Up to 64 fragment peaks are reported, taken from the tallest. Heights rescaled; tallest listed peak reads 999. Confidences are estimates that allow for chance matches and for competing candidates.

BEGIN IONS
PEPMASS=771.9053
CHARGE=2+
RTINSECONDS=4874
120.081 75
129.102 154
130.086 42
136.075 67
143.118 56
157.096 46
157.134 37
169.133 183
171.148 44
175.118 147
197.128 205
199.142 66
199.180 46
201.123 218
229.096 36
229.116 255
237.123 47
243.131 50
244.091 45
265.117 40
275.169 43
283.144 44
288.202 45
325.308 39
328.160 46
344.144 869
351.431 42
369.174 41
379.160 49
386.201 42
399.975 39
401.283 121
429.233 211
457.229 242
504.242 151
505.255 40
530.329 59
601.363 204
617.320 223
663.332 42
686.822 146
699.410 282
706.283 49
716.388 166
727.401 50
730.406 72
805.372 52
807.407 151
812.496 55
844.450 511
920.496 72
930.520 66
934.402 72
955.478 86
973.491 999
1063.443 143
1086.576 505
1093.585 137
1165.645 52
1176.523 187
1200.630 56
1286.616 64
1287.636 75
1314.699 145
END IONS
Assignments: 175.12 y1 | 201.12 a2 | 229.12 b2 | 244.09 EN internal | 288.20 y2 | 344.14 b3 | 401.28 y3 | 429.23 a4 | 457.23 b4 | 530.33 y4 | 601.36 y5 | 730.41 y6 | 844.45 y7 | 955.48 y8-18 | 973.49 y8 | 1086.58 y9 | 1314.70 y11
Suggested sequence: IDDLIENEAEIIR (secure, 99%)
Modified residues: none | Calculated monoisotopic mass: 1541.7937 Da | Explained intensity: 55% | Backbone bonds with an ion: 11 of 12 | Source protein: Inositol diphosphatase SIW14 (SIW14, P53965) | Residues: 20-32 | Taxon: Saccharomyces cerevisiae | Residues whose order the peaks leave open: I1-D2

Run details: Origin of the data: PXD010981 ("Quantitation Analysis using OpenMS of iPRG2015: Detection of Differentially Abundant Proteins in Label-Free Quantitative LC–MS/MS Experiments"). The sample analysed here came from Saccharomyces cerevisiae. The sample: strain: S288c (ATCC 204508); material: tryptic digest of whole cells with spiked-in protein digests; spike-in mixture: sample 1. Digested with trypsin. The fragmentation method was HCD, and the measurements were made on Q Exactive.